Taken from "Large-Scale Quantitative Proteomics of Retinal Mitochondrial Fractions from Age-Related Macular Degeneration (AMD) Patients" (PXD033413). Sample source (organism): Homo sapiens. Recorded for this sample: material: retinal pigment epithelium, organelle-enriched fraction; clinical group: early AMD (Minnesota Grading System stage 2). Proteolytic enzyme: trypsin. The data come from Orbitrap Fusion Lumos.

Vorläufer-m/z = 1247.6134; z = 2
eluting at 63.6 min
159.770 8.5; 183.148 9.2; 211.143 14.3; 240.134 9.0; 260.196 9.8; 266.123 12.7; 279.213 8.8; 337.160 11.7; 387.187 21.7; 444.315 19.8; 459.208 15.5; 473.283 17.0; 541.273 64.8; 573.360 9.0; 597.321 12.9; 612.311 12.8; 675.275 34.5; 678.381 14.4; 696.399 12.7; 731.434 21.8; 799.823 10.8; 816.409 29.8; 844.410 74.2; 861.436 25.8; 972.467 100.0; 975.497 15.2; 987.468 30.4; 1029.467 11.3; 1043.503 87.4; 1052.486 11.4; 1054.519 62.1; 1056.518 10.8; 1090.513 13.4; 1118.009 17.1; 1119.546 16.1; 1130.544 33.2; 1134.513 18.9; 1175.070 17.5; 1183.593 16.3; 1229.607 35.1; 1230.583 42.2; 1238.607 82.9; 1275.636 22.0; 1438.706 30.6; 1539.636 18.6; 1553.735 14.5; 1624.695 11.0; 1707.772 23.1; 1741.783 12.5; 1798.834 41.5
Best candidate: EKEPIVGSTDYGKDEDSAEALLK
How sure: 0.99
Modifications: none
Formula: C107H172N26O42
Theoretical neutral mass: 2493.2122 Da
Mass error: +0.0 ppm
Bonds covered: 13 of 22
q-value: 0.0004
From protein: Spectrin alpha chain, non-erythrocytic 1 (SPTAN1, Q13813)
Position in protein: 908-930
Taxon: Homo sapiens
Residues whose order the peaks leave open: E1-E3, P4-I5, S8-T9, G12-K13, E15-D16, S17-A18, A20-L21, L22-K23
Assigned peaks:
mz,ion
240.134,b2-H2O
260.196,y2
387.187,b3
444.315,y4
573.360,y5
597.321,b5
678.381,b6-H2O
696.399,b6
731.434,y7
975.497,y9
1052.486,b20-H2O^2+
1054.519,y20^2+
1056.518,b10
1090.513,y10
1118.009,b21^2+
1238.607,prec-H2O^2+
1275.636,y12
1438.706,y13
1553.735,y14
1741.783,y16
1798.834,y17